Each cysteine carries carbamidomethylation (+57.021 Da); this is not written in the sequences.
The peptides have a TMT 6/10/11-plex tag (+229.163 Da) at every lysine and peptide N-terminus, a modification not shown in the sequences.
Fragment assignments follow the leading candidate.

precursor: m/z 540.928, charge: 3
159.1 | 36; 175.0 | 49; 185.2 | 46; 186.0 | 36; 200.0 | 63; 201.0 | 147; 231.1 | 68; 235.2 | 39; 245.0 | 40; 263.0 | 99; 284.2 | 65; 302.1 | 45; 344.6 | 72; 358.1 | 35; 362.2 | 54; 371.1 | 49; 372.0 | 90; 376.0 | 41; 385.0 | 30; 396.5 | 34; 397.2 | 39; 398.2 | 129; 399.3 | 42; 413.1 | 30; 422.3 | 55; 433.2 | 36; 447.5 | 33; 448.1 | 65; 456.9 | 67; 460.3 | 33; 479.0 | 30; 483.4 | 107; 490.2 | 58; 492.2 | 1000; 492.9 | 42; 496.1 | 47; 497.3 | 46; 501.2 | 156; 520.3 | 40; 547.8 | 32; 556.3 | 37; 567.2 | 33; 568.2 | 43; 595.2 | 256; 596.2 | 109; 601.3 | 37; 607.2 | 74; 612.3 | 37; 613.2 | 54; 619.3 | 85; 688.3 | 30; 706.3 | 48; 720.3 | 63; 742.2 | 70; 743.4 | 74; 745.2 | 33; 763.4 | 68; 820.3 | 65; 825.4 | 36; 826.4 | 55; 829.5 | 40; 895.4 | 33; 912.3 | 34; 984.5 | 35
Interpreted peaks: y2-18 at 201.0, b1 at 397.2, b2-98 at 398.2, b2-98 13C at 399.3, y5 at 492.2, b2 at 496.1, b7^2+ at 501.2, a3 at 567.2, b3 at 595.2, b3 13C at 596.2, b4 at 742.2, b5-18 at 825.4
Peptide: S[Phospho]VVFTSAQATTEA
Assignment confidence: 99%
Modifications: phosphorylation on S1
Chemical formula: C64[13C]4H111N15[15N]O27P
Calculated mass: 1619.7647 Da
Explained intensity: 44%
Species: Homo sapiens
Precursor neutral mass: 1619.762 Da

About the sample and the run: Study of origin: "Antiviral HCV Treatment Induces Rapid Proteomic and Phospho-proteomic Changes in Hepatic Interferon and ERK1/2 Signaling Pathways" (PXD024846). The sample was taken from Homo sapiens. Recorded for this sample: material: liver biopsy; clinical group: chronic hepatitis C virus infection; treatment: before and after direct-acting antiviral therapy mixed in TMT plex. Spectra from Orbitrap Fusion. Fragment m/z values are accurate only to about 0.5.